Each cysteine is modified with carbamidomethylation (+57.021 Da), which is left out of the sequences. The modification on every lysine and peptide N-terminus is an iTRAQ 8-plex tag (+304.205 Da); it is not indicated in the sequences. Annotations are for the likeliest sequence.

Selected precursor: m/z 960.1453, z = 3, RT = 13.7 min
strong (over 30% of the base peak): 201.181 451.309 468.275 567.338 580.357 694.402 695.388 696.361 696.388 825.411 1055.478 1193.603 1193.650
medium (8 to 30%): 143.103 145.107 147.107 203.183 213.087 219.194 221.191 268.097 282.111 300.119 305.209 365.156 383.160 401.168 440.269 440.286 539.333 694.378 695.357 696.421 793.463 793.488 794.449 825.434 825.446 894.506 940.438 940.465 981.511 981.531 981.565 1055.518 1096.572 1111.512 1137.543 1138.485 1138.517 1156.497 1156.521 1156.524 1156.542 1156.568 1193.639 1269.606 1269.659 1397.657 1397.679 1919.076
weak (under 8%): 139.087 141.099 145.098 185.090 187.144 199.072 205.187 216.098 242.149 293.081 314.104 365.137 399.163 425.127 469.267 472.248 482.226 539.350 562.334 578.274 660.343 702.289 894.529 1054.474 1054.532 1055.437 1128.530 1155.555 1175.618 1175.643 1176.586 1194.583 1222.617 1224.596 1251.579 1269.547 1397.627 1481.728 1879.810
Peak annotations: 451.309 y1, 580.357 y2, 694.402 y3, 793.463 y4, 894.529 y5, 981.565 y6, 1096.572 y7, 1193.639 y8, 1481.728 y11, 1156.542 y18(2+), 468.275 b1, 567.338 b2, 696.388 b3, 825.434 b4, 940.465 b5, 1055.478 b6, 1156.524 b7, 1269.606 b8, 1397.679 b9, 1175.618 y8-H2O, 1176.586 y8-NH3, 1138.517 b7-H2O, 440.286 a1, 539.350 a2, 1128.530 a7, 300.119 int(PDS), 401.168 int(PDST), 305.209 intact tag
Putative IDs:
1. YVEEN(deam)DTLQSSNPDSTVNEK (high)
Mods: deamidation on N5
Chemical formula: C107[13C]14H192N30[15N]2O48
Protein: Ras GTPase-activating protein-binding protein (Ahy_B01g056636, A0A445AZ83)
Location: 133-152
Taxon: Arachis hypogaea
Residues whose order the peaks leave open: S10-N12

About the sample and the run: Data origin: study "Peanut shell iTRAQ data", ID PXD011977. Source species: Arachis hypogaea. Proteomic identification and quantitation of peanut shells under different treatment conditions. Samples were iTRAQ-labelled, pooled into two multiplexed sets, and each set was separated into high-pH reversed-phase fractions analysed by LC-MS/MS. Experimental condition: run type: fraction series; material: shell; extract: high-pH reversed-phase peptide fraction; itraq channels: mixed treatment conditions. Enzymatic digestion was performed using trypsin. What were the spectra measured on? TripleTOF 5600.